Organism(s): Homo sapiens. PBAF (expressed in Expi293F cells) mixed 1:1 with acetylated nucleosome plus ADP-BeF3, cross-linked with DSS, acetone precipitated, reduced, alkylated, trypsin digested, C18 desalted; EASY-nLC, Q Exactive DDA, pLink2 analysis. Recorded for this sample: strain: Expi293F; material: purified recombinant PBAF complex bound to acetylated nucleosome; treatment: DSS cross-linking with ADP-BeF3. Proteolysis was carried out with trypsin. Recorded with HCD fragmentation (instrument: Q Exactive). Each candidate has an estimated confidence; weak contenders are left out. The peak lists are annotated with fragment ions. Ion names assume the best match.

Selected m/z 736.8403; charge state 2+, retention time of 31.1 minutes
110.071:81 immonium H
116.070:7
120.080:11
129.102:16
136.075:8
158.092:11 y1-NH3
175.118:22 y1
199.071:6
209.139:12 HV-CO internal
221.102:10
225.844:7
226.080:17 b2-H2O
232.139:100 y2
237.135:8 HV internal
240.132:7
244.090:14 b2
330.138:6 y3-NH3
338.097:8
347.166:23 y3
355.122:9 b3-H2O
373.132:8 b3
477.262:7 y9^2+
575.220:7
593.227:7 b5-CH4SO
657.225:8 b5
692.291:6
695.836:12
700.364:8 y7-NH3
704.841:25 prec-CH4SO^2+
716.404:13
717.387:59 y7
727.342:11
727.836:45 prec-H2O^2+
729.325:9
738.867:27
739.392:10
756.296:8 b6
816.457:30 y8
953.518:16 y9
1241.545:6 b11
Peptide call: ENEM(+15.99)HVGSLLN(+0.98)GR, 0.99
Calculated monoisotopic mass: 1471.6725 Da; Error: -4.4 ppm; Explained intensity: 75%; Backbone bonds with an ion: 8 of 12; Taxon: Homo sapiens; Observed mass: 1471.666 Da; Stretches of unproven order: E1-N2, G7-L10